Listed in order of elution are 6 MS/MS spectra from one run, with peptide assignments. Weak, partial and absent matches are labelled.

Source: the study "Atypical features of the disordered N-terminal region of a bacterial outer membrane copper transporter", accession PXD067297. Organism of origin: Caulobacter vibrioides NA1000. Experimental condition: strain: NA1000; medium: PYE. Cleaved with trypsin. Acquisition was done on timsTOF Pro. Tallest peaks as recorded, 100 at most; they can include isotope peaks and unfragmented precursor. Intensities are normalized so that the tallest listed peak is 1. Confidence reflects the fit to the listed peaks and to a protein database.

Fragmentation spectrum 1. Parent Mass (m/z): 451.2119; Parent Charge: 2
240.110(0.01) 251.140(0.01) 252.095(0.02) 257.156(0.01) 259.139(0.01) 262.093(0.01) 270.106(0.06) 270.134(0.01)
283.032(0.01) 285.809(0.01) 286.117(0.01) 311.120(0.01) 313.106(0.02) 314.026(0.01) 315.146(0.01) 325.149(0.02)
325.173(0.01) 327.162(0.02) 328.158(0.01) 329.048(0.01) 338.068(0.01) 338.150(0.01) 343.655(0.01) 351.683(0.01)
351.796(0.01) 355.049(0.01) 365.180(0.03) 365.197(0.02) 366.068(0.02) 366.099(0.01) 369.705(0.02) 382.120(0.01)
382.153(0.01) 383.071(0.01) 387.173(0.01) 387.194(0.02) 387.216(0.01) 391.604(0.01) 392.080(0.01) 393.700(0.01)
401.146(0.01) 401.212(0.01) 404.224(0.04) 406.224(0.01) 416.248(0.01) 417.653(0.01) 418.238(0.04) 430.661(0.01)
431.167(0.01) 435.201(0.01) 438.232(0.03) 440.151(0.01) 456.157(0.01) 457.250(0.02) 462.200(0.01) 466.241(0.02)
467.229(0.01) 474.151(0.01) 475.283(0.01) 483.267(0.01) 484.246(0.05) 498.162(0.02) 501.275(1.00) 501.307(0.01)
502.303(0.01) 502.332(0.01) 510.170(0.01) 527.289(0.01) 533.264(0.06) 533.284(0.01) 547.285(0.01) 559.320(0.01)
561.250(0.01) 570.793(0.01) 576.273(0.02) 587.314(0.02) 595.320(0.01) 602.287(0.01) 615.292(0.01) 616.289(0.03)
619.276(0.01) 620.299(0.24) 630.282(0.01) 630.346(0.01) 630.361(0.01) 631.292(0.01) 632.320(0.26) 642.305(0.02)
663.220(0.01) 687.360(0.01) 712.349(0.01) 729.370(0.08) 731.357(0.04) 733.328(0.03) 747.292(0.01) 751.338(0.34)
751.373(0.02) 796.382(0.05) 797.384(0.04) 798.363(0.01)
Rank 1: DGPMPQTR
Chance of being right: 99%
Calculated mass: 900.4124 Da
Organism: Caulobacter vibrioides
Order not fixed by the main ion series: Q6-R8
Fragment matches: 501.28 y4+; 632.32 y5+; 729.37 y6+; 270.11 b3+; 484.25 y4-NH3+; 404.22 y3+; 252.10 b3-H2O+; 387.19 y3-NH3+; 483.27 y4-H2O+; 615.29 y5-NH3+; 401.15 b4+; 251.14 y4++; 259.14 y2-NH3+; 393.70 y7++; 712.35 y6-NH3+

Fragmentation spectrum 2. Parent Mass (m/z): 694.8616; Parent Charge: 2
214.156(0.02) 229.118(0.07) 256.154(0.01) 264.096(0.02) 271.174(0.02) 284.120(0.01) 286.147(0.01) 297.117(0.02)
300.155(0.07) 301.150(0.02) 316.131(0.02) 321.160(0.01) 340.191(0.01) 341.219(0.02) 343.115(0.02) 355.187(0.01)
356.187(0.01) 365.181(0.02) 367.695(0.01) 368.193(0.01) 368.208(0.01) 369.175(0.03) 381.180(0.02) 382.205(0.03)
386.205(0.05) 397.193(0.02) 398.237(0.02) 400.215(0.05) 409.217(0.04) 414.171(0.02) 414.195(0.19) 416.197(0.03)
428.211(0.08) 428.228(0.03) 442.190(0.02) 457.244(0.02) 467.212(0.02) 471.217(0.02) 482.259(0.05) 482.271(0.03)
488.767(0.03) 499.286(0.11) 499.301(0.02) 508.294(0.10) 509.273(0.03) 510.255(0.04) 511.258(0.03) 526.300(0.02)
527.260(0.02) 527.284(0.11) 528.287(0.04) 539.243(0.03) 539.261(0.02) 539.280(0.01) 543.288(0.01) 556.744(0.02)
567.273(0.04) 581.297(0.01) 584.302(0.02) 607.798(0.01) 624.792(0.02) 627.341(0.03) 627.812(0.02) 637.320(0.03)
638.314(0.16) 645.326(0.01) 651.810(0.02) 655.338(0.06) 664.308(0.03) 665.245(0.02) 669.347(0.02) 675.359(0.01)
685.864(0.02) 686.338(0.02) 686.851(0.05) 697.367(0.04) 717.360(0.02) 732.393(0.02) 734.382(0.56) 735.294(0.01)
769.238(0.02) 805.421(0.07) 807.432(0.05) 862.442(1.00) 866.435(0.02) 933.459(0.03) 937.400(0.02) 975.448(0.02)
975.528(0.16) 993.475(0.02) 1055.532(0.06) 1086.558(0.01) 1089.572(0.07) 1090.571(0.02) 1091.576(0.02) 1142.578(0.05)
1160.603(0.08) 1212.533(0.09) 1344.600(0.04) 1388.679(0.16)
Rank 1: VEANIGAPQ[Deamidated]VAYR
Chance of being right: 95%
Calculated mass: 1387.7096 Da
Organism: Caulobacter vibrioides
Order not fixed by the main ion series: A11-R13
Fragment matches: 862.44 y8+; 734.38 y6+; 414.20 b4+; 975.53 y9+; 638.31 b7-NH3+; 527.28 b5+; 499.29 a5+; 508.29 y4+; 428.21 internal-EANI; 1160.60 y11+; 1089.57 y10+; 805.42 y7+; 300.16 b3+; 229.12 b2+; 655.34 b7+; 386.21 a4+; 409.22 y3+; 510.26 b5-NH3+; 528.29 b5+ isotope; 567.27 b6-NH3+; 627.34 a7+; 509.27 b5-H2O+; 511.26 b5-NH3+ isotope; 637.32 y5+; 717.36 y6-NH3+; 686.34 p-NH3++; 1091.58 y10+ 2nd isotope; 685.86 p-H2O++; 1090.57 y10+ isotope; 584.30 b6+; 367.70 y6++; 645.33 y12++; 321.16 y2-NH3+; 368.19 y6++ isotope

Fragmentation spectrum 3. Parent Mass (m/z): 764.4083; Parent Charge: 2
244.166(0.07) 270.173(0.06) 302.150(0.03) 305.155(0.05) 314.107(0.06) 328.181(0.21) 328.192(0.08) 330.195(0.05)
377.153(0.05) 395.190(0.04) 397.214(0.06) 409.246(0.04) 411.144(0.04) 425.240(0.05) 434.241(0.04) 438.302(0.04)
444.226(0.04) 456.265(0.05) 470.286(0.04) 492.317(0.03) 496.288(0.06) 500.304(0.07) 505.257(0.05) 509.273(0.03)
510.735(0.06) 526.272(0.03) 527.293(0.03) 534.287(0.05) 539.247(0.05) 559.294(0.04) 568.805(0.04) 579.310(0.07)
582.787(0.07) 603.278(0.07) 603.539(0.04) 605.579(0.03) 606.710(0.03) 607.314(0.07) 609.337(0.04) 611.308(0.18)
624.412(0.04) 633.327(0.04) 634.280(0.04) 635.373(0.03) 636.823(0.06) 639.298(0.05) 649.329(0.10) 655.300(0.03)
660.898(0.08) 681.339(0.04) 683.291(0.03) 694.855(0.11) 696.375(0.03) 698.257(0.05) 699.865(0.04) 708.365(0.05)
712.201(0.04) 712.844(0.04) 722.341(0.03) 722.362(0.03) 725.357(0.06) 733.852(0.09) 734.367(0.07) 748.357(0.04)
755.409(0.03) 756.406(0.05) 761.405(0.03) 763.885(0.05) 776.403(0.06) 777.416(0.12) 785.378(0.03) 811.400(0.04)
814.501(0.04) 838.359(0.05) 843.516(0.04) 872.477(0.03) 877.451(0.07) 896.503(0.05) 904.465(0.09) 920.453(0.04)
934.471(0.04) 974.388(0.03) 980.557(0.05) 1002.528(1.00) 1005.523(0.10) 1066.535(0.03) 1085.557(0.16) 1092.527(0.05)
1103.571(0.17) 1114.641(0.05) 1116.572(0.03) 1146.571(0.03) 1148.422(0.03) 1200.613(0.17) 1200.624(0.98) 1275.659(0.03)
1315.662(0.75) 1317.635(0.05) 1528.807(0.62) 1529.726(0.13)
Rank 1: IVDPTPQTVDALMK
Chance of being right: 80%
Other possibilities: other (20%)
Fragment matches: 1002.53 y9+; 1200.62 y11+; 1315.66 y12+; 1103.57 y10+; 1085.56 y10-H2O+; 777.42 y7+; 649.33 y12-H2O++; 328.19 b3+; 734.37 b7-NH3+; 425.24 b4+; 559.29 y5-H2O+; 934.47 b9-NH3+; 1066.54 b10+; 755.41 p-H2O++

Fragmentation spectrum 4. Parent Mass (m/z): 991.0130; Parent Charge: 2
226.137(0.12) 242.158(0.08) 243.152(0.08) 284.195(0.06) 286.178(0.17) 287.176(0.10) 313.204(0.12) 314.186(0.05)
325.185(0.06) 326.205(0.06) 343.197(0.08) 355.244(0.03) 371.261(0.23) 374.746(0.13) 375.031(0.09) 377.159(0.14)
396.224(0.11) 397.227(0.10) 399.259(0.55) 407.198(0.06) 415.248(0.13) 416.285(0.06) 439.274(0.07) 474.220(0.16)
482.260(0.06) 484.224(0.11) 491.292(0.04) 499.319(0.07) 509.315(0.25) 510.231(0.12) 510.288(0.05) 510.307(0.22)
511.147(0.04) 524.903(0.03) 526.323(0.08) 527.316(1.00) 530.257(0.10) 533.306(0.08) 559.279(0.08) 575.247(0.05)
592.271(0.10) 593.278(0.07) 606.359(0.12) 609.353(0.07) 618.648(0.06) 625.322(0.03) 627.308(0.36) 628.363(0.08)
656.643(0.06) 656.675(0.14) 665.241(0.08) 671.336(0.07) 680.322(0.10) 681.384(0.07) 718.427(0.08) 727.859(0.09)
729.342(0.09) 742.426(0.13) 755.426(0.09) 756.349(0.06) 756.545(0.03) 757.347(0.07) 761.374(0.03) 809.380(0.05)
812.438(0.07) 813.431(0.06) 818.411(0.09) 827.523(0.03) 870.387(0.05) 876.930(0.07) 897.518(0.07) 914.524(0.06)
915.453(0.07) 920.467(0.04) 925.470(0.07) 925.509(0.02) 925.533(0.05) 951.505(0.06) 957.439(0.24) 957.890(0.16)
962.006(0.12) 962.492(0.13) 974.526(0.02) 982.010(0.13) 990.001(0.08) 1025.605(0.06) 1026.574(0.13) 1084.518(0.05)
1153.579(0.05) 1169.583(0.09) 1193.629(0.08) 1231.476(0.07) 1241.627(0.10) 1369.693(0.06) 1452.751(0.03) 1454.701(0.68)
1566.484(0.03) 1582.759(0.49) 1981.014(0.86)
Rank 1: TIALQPGMIVSNEPGYYK
Chance of being right: 99%
Calculated mass: 1980.0026 Da
Organism: Caulobacter vibrioides
Order not fixed by the main ion series: T1-A3, P6-G7, G15-K18
Fragment matches: 527.32 b5+; 1981.01 p+; 1454.70 y13+; 399.26 b4+; 1582.76 y14+; 627.31 y5+; 509.32 b5-H2O+; 957.44 y8+; 286.18 b3+; 982.01 p-H2O++; 606.36 b6-H2O+; 396.22 internal-LQPG; 530.26 y4+; 727.86 y13++; 1169.58 y10+; 499.32 a5+; 897.52 a9+; 812.44 b8+; 681.38 b7+; 756.35 y6+; 510.29 b5-NH3+; 870.39 y7+; 925.51 b9+

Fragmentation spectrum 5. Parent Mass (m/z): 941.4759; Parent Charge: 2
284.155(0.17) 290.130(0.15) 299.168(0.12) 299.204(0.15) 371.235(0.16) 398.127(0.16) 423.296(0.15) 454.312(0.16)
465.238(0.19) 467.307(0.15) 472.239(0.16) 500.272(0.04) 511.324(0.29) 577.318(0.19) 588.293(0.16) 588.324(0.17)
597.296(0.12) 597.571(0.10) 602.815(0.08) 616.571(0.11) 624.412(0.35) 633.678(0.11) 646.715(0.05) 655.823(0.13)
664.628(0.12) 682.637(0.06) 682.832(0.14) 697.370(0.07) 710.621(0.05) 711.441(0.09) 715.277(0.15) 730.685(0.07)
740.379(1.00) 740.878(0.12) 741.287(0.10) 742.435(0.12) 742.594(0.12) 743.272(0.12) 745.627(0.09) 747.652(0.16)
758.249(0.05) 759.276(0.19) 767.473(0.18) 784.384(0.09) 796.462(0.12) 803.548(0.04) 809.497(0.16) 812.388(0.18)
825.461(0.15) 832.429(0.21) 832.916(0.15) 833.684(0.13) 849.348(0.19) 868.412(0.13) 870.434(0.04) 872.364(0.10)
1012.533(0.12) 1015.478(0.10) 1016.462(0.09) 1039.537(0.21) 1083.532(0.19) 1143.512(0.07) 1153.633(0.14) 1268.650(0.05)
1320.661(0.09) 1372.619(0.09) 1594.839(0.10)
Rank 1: AVGVAILDGAGDLDDPIAAE
Chance of being right: 90%
Calculated mass: 1880.9367 Da
Organism: Caulobacter vibrioides
Order not fixed by the main ion series: A1-I6, G11-D12, L13-D15, P16-I17, A18-E20
Fragment matches: 624.41 b7+; 511.32 b6+; 1039.54 b12+; 290.13 y3+; 597.30 y6-H2O+; 796.46 b9+; 1015.48 y10+; 1143.51 y12+; 500.27 y5+

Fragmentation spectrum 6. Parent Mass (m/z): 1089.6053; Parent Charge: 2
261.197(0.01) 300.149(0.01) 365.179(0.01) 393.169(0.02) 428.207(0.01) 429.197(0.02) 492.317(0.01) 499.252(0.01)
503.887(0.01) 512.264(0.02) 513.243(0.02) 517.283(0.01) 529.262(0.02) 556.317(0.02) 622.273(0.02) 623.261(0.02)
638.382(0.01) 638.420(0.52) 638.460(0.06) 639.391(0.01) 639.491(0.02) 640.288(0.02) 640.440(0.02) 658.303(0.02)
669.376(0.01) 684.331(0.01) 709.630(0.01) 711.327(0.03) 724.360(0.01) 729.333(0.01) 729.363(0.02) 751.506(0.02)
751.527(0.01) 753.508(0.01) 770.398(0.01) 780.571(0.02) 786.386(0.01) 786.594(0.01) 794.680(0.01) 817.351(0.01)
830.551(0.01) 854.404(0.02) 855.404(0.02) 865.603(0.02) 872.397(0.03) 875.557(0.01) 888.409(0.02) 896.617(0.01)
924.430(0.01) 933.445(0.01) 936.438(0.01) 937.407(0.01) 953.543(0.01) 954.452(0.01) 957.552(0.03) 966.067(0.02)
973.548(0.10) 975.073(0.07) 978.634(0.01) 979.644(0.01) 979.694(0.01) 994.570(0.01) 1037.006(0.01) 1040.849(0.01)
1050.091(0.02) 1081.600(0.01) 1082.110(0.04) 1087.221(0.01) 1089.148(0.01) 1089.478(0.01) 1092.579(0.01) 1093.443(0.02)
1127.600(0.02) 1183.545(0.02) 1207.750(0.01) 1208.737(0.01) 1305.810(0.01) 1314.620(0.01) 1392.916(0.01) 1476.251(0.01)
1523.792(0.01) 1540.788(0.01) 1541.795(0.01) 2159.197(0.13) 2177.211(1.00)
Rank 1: QTPTTQ[Deamidated]AGSVDLNLIPPALIK
Chance of being right: 75%
Other possibilities: Q[Deamidated]TPTTQAGSVDLNLIPPALIK (10%); other (15%)
Organism: Caulobacter vibrioides
Fragment matches for the leading candidate: 638.42 y6+; 711.33 b7-H2O+; 751.51 y7+; 529.26 b5+; 429.20 internal-PTTQ[Deamidated]; 658.30 b6+; 1183.55 b12-NH3+; 640.29 b6-H2O+; 1540.79 b15+; 729.33 b7+; 954.45 b10-H2O+; 492.32 internal-PPALI; 428.21 b4+; 1305.81 y12+; 1541.80 b15+ isotope; 1314.62 b13+; 978.63 y9+